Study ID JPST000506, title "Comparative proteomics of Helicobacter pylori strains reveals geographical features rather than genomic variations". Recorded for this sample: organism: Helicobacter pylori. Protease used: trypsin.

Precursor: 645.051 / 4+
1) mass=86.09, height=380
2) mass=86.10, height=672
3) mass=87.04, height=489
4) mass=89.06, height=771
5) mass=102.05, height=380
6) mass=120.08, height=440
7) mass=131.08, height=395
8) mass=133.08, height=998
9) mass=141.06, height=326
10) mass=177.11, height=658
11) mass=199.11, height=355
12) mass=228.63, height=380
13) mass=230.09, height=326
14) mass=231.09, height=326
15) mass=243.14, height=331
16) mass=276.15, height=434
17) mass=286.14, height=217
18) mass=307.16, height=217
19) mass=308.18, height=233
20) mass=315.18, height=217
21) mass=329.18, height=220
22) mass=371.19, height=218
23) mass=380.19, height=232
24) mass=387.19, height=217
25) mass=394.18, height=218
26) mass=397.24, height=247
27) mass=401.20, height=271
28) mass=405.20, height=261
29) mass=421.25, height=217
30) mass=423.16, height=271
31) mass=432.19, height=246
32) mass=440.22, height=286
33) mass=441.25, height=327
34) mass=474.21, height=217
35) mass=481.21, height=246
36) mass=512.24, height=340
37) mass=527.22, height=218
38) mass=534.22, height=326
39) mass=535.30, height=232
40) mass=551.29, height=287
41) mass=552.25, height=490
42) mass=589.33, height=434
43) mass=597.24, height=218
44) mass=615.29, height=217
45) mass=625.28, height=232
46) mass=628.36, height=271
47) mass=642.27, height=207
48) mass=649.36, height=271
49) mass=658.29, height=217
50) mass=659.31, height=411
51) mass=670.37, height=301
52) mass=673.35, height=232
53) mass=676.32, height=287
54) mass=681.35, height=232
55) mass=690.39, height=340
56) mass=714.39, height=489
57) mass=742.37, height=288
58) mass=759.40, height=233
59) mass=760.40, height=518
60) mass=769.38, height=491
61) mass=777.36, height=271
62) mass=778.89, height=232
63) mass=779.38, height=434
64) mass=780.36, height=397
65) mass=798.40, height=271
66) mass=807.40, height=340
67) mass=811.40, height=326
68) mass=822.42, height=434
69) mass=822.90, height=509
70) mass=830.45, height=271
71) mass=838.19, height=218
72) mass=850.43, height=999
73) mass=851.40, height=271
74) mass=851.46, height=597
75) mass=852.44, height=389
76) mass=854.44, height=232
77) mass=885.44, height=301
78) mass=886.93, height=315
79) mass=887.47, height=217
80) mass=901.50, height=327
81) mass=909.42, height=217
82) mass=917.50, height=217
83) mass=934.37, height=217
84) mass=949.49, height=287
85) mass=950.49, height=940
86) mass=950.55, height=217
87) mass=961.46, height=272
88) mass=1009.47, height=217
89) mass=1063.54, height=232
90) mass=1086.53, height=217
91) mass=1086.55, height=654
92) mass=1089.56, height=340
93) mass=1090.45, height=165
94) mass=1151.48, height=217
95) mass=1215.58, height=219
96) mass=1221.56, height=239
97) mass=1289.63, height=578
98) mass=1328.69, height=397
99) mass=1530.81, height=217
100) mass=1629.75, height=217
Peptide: [Carbamidomethyl]-TNKPC[Carbamidomethyl]FESEVLEHVANLFEEK (low, 50%) or TNK[Carbamidomethyl]PC[Carbamidomethyl]FESEVLEHVANLFEEK (very low, 20%)
Peak identities, taking the likeliest candidate:
y7: 850.43
imm(L/I): 86.10
y9: 1086.55
y4: 552.25
y12²⁺: 714.39
y2: 276.15
y6: 779.38
y14²⁺: 822.42
y11: 1328.69
a1: 131.08
imm(E): 102.05
y15²⁺: 886.93
y8: 949.49
b3: 401.20
y3: 405.20
y13²⁺: 778.89
int(LEH): 380.19
b10²⁺: 625.28
y10: 1215.58
b6-H2O²⁺: 394.18
y3-H2O: 387.19
b5: 658.29
b7: 934.37